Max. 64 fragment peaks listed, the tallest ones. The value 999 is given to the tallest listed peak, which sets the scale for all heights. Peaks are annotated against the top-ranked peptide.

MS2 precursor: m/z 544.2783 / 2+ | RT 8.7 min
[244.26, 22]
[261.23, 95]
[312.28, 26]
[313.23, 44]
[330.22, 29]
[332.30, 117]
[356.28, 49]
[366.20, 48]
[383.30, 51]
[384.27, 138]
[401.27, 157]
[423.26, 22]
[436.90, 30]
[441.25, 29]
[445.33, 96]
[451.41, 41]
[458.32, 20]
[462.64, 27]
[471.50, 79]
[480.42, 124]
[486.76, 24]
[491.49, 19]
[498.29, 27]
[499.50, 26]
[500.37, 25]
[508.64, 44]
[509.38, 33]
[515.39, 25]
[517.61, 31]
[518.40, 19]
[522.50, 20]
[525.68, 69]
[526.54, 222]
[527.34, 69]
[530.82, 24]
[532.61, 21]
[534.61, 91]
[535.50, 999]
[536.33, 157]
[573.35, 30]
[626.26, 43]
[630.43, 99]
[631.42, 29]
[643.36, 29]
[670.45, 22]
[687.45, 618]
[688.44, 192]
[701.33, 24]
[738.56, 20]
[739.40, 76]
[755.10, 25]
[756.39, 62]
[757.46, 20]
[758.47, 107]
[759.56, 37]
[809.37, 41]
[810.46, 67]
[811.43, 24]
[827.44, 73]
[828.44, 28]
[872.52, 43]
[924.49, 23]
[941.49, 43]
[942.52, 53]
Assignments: 261.23 = y2; 332.30 = y3; 445.33 = y4; 573.35 = y5; 630.43 = y6; 687.45 = y7; 758.47 = y8; 872.52 = y9; 480.42 = y10²⁺; 330.22 = b4; 401.27 = b5; 458.32 = b6; 515.39 = b7; 643.36 = b8; 756.39 = b9; 827.44 = b10; 941.49 = b11; 244.26 = y2-NH3; 670.45 = y7-NH3; 942.52 = y10-NH3; 312.28 = b4-H2O; 313.23 = b4-NH3; 383.30 = b5-H2O; 384.27 = b5-NH3; 441.25 = b6-NH3; 498.29 = b7-NH3; 626.26 = b8-NH3; 739.40 = b9-NH3; 809.37 = b10-H2O; 810.46 = b10-NH3; 924.49 = b11-NH3; 535.50 = parent-H2O²⁺; 631.42 = y6 13C; 688.44 = y7 13C; 757.46 = b9 13C; 759.56 = y8 13C; 811.43 = b10-NH3 13C; 828.44 = b10 13C
Peptide: AGSNAGGQLANK
Match confidence: high
Next best: none
Molecular formula: C43H74N16O17
Calculated monoisotopic mass: 1086.5418 Da
Precursor mass error: +0.2 ppm
Bonds covered: 10 of 11
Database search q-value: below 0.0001
Neutral mass: 1086.542 Da

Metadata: The sample was prepared from Magallana gigas. Sample details: material: gill mitochondria; extract: phosphoprotein-enriched mitochondrial proteins. Digestion: trypsin. These are CID spectra. Low-resolution MS/MS; allow 0.5 m/z on fragment masses.